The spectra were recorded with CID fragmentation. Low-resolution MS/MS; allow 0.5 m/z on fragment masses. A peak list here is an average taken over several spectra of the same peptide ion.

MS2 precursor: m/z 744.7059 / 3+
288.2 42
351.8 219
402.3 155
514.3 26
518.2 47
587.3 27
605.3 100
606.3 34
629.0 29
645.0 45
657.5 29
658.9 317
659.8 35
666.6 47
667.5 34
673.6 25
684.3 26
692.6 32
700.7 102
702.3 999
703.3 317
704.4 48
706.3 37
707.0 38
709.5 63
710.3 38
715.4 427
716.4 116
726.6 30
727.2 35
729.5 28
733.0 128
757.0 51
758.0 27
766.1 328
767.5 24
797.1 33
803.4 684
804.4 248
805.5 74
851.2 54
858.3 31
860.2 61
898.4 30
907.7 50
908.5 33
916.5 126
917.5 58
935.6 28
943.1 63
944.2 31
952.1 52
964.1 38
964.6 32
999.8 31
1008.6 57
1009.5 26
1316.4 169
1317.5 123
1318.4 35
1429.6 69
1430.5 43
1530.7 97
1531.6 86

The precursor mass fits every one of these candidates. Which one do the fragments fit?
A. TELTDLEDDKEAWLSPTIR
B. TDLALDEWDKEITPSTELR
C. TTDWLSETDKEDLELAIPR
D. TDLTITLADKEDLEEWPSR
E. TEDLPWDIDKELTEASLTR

Answer B: TDLALDEWDKEITPSTELR. Matched b and y ion counts: 7 for A, 25 for B, 3 for C, 13 for D and 1 for E.

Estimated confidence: very strong, 99%
Peak labels:
m/z 288.2: y2
m/z 518.2: y4
m/z 605.3: y5
m/z 702.3: y6
m/z 351.8: y6++
m/z 803.4: y7
m/z 402.3: y7++
m/z 916.5: y8
m/z 645.0: y11++
m/z 952.1: y16++
m/z 1008.6: y17++
m/z 514.3: b5
m/z 1316.4: b11
m/z 658.9: b11++
m/z 1429.6: b12
m/z 715.4: b12++
m/z 1530.7: b13
m/z 766.1: b13++
m/z 684.3: y6-H2O
m/z 898.4: y8-H2O
m/z 706.3: b12-H2O++
m/z 606.3: y5 iso1
m/z 703.3: y6 iso1
m/z 804.4: y7 iso1
m/z 917.5: y8 iso1
m/z 1317.5: b11 iso1
m/z 1430.5: b12 iso1
m/z 1531.6: b13 iso1